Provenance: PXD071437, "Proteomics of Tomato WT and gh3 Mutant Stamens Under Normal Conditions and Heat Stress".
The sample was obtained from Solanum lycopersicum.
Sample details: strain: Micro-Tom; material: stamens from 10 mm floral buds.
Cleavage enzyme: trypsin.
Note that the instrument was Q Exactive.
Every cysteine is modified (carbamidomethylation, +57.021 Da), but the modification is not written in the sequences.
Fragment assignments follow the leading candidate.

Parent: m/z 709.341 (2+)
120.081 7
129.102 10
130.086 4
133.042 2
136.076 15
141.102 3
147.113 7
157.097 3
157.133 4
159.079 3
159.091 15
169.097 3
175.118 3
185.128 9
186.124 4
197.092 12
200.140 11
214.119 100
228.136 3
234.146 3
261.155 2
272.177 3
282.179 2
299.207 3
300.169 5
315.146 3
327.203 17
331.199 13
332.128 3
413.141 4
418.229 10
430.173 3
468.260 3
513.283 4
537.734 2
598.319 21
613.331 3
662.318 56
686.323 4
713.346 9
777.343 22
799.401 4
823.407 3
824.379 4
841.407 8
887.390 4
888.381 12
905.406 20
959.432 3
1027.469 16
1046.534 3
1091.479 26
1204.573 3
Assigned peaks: {"y1-H2O": 129.102, "y1-NH3": 130.086, "y1": 147.113, "imm. W": 159.091, "a2": 186.124, "b2-NH3": 197.092, "int. NI-CO": 200.140, "b2": 214.119, "int. NI": 228.136, "y2": 234.146, "int. IW-CO": 272.177, "a3": 299.207, "int. IW": 300.169, "int. WQ": 315.146, "b3": 327.203, "y3": 331.199, "int. PM(ox)S": 332.128, "y4": 418.229, "int. WQD": 430.173, "b4": 513.283, "y9-NH3 2+": 537.734, "y6-CH4SO": 598.319, "y6": 662.318, "y7-CH4SO": 713.346, "y7": 777.343, "y8-CH4SO": 841.407, "y8-H2O": 887.390, "y8-NH3": 888.381, "y8": 905.406, "y9": 1091.479, "y10": 1204.573}
Putative IDs:
1) VNIWQDPM(ox)SPSK (99%)
Matched intensity: 80%
Cleavages seen: 9 of 11
Protein match: Uncharacterized protein (A0A3Q7JT32)
Protein positions: 233-244
Organism: Solanum lycopersicum
Observed mass: 1416.667 Da